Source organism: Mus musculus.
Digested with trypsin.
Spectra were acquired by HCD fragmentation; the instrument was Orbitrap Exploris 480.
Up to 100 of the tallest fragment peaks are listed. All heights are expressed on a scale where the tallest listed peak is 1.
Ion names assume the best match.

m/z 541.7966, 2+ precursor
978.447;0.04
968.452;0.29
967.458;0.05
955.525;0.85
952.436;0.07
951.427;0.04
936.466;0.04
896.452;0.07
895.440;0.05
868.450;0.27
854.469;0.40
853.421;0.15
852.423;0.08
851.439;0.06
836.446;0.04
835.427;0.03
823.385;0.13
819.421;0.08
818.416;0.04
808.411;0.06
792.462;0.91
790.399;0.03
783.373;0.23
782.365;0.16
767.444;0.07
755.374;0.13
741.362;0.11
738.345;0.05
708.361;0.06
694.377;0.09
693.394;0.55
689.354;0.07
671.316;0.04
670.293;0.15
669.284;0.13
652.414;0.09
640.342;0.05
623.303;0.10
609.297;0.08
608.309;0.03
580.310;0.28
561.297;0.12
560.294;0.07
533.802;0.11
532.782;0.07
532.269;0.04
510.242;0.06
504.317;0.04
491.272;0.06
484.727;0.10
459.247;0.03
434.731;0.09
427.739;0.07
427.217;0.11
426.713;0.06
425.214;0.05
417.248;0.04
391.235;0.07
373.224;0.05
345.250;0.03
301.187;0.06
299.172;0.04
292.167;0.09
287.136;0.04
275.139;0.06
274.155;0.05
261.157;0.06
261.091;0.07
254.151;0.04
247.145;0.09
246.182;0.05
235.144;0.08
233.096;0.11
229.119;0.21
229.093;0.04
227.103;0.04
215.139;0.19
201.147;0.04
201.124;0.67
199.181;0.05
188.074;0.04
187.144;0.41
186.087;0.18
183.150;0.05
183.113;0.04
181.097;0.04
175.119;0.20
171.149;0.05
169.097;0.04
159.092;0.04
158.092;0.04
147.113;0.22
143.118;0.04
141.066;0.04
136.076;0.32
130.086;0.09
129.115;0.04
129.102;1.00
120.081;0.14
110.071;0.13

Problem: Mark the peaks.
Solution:
m/z 110.071: Imm-H
m/z 129.102: y1-H2O
m/z 130.086: y1-NH3
m/z 147.113: y1
m/z 187.144: a2
m/z 215.139: b2
m/z 261.157: y2
m/z 434.731: y7++
m/z 491.272: y8++
m/z 580.310: b5
m/z 640.342: y5
m/z 693.394: b6
m/z 738.345: y6-NH3
m/z 755.374: y6
m/z 868.450: y7

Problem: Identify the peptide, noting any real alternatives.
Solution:
#1 TLLDHLENK | firm
Looks chimeric with: ANILEDSYR (2+), giving y1 175.119, b2 186.087, b3 299.172, y3 425.214, y5 669.284, y6 782.365